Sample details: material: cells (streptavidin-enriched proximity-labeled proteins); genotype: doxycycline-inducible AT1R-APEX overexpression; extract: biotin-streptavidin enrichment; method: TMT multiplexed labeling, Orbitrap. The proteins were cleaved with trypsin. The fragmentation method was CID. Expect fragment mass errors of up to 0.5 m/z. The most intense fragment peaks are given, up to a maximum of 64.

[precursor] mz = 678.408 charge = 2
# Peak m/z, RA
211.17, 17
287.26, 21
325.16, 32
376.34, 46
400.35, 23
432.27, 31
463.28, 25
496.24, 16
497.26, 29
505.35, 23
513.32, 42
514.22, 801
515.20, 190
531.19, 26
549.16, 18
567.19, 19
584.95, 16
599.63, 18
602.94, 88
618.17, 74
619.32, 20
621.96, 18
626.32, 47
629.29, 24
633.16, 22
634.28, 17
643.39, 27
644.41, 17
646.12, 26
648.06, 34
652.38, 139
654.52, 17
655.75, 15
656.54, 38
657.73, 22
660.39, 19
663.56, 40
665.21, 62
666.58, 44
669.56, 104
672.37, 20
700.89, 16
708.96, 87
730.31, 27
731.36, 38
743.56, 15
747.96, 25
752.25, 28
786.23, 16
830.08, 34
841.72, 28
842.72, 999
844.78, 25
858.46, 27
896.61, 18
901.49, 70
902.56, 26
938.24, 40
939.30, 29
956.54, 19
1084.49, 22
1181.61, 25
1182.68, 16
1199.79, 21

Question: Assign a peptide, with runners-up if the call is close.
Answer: [TMT6plex]-GLLLTDPIER
Estimated confidence: firm

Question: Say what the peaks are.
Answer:
mz,ion
842.72,b6
514.22,y4
515.20,y4 13C
669.56,parent-18(2+)
626.32,b4
513.32,b3
497.26,y4-17
730.31,y6
1181.61,b9
629.29,y5
1182.68,b9 13C